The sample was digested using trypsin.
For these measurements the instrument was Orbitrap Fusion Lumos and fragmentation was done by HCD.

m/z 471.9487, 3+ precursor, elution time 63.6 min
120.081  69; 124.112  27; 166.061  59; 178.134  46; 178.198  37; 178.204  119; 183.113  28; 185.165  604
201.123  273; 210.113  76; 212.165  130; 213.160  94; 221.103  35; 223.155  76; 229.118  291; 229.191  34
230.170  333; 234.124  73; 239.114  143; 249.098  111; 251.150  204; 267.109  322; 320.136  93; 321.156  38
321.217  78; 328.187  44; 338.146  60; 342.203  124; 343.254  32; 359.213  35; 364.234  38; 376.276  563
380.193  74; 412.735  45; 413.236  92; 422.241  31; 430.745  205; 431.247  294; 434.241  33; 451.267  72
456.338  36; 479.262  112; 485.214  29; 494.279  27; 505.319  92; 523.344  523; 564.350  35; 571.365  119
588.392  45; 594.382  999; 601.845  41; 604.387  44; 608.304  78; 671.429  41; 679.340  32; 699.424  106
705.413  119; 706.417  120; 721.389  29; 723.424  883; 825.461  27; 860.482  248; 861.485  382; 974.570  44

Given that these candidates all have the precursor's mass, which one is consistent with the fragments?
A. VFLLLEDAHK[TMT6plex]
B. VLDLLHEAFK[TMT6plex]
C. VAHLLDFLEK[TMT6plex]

Chosen: B (VLDLLHEAFK[TMT6plex]).

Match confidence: near certain, 99%
Annotation:
- y1+, 376.276
- y2+, 523.344
- y3+, 594.382
- y4+, 723.424
- y5+, 860.482
- y5++, 430.745
- b2+, 213.160
- b3+, 328.187
- y4-H2O+, 705.413
- a2+, 185.165
- internal LD-CO, 201.123
- internal LH-CO, 223.155
- internal LD, 229.118
- internal HE-CO, 239.114
- internal HE-H2O, 249.098
- internal LH, 251.150
- internal HE, 267.109
- internal HEA-H2O, 320.136
- internal HEA, 338.146
- internal LDL, 342.203
- internal LLH, 364.234
- internal LHE, 380.193
- internal DLLH, 479.262
- internal HEAF, 485.214
- immonium F, 120.081
- whole tag, 230.170